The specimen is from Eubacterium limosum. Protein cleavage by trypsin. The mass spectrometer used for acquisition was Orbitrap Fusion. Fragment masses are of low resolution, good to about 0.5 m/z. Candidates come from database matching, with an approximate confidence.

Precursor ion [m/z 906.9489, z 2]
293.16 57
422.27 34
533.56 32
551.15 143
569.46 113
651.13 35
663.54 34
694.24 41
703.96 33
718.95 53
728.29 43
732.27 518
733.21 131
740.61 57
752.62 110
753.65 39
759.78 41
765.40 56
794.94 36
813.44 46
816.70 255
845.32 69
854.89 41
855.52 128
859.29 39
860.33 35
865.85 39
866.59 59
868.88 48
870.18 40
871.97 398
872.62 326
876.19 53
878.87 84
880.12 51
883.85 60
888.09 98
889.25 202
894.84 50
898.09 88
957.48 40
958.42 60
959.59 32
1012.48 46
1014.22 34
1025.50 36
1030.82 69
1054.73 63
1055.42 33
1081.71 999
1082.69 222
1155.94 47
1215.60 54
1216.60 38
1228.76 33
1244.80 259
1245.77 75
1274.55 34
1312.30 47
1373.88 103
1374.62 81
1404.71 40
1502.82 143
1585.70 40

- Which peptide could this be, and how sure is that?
  NIIKEEQLIYEEEY, 99%

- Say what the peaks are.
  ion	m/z
y2-H2O	293.16
y3-H2O	422.27
y4-H2O	551.15
y4	569.46
y5	732.27
y5 M+1	733.21
b13 2+	816.70
y6	845.32
b7	855.52
prec-H2O 2+	898.09
y7	958.42
y7 M+1	959.59
b9	1081.71
b9 M+1	1082.69
y9	1215.60
y9 M+1	1216.60
b10	1244.80
b10 M+1	1245.77
b11	1373.88
b12	1502.82
y12	1585.70

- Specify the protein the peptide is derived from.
  Nucleotidyltransferase (B2M23_16495, A0AAC9W4K9), residues 97 to 110.

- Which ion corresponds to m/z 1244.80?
  The peak at m/z 1244.80 is assigned to b10, which represents the first 10 residues (NIIKEEQLIY), charge 1+.

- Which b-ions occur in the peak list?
  b7, b9, b10, b11, b12 and b13.

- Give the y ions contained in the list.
  y4, y5, y6, y7, y9 and y12.